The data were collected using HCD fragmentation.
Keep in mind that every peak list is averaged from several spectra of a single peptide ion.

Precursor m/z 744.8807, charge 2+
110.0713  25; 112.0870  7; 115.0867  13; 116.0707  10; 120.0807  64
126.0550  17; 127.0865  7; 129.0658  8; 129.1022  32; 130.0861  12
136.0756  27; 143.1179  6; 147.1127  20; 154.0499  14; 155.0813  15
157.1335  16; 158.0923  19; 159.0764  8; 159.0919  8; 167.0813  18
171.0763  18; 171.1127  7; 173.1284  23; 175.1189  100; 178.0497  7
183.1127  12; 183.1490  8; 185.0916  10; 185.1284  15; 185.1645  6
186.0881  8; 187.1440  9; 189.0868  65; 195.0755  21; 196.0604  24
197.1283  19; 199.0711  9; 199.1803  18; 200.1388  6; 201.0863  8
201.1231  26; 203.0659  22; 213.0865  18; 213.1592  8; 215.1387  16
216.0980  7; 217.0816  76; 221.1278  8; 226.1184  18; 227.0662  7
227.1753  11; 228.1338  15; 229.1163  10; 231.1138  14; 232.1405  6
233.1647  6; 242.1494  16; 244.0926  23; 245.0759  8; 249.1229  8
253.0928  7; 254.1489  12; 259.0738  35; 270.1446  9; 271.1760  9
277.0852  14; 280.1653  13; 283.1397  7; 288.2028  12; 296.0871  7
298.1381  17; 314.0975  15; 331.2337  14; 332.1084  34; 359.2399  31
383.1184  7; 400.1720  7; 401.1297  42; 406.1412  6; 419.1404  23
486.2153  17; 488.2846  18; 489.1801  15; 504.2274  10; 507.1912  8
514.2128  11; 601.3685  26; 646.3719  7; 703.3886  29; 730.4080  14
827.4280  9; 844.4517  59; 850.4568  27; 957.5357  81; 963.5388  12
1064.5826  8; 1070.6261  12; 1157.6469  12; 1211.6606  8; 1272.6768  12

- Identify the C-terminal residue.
  R, arginine.

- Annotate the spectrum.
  [(112.0870, "imm R-NH3"), (158.0923, "y1-NH3"), (175.1189, "y1"), (189.0868, "a2"), (199.0711, "b2-H2O"), (217.0816, "b2"), (271.1760, "y2-NH3"), (288.2028, "y2"), (314.0975, "b3-H2O"), (332.1084, "b3"), (359.2399, "y3"), (401.1297, "b4-H2O"), (419.1404, "b4"), (486.2153, "NEIE internal"), (488.2846, "y4"), (514.2128, "b5-H2O"), (601.3685, "y5"), (730.4080, "y6"), (827.4280, "y7-NH3"), (844.4517, "y7"), (957.5357, "y8"), (1070.6261, "y9"), (1157.6469, "y10"), (1272.6768, "y11")]

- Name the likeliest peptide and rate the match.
  SEDSIINEIEAIR
Match confidence: 99%

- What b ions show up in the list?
  b2, b3 and b4.

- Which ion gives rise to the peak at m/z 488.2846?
  At m/z 488.2846 the ion is y4, which denotes the last 4 residues (EAIR), charge 1+.